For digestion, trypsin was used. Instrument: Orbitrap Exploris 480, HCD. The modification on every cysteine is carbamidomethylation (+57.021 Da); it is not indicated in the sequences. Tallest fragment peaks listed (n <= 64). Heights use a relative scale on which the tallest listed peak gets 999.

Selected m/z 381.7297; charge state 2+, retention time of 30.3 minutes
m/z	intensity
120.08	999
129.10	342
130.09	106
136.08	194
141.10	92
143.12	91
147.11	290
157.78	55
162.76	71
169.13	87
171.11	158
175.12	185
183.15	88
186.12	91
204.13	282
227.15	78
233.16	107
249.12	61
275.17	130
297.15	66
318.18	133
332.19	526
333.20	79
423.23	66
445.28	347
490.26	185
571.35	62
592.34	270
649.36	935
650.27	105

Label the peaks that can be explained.
- y1+ +K, 147.11
- y2+ +G, 204.13
- y3+ +A, 275.17
- y4+ +G, 332.19
- y5+ +I, 445.28
- y6+ +F, 592.34
- y7+ +G, 649.36
- b2+ +IG, 171.11
- b3+ +F, 318.18
- y1-H2O+, 129.10
- y1-NH3+, 130.09
- y2-H2O+, 186.12
- a2+, 143.12
- immonium F, 120.08

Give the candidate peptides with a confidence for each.
1) IGFIGAGK (99%)

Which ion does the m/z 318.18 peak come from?
Ion b3+ is the peak at m/z 318.18: the first 3 residues (IGF), charge 1+.

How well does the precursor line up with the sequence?
Using the theoretical m/z of 381.7291, one obtains an error of +1.7 ppm.

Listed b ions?
b2 and b3.

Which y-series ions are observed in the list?
y1, y2, y3, y4, y5, y6 and y7.